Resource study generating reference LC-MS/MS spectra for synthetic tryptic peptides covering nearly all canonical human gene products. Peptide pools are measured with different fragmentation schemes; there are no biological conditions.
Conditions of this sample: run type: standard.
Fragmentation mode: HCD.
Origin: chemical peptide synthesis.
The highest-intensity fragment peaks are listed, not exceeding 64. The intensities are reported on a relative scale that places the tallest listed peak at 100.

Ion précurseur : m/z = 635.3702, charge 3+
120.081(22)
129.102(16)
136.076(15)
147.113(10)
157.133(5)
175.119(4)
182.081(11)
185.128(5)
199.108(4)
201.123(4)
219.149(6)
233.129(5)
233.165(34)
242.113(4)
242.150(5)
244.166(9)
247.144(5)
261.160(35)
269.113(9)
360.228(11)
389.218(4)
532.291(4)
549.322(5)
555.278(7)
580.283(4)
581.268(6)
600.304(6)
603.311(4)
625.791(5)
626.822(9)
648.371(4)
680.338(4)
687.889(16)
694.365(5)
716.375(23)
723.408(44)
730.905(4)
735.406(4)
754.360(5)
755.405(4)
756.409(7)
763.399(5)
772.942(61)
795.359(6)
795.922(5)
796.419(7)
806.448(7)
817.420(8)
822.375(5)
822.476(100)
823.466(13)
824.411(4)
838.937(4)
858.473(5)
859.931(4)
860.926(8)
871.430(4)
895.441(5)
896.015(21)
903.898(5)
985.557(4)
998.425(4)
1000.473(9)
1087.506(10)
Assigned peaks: 147.113 y1+; 549.322 y5+; 687.889 y12++; 723.408 y13++; 772.942 y14++; 822.476 y15++; 896.015 y16++; 261.160 b2+; 360.228 b3+; 129.102 y1-H2O+; 233.165 a2+; 201.123 internal LS; 219.149 internal FV-CO; 242.150 internal QI; 247.144 internal FV; 120.081 imm. F
Peptide: IFVVATRQAQQITTLSK
Reliability: good
Mods: none
Explained intensity: 57%
Bonds covered: 7 of 16
Observed mass: 1903.089 Da
Stretches of unproven order: T6-I12, T13-S16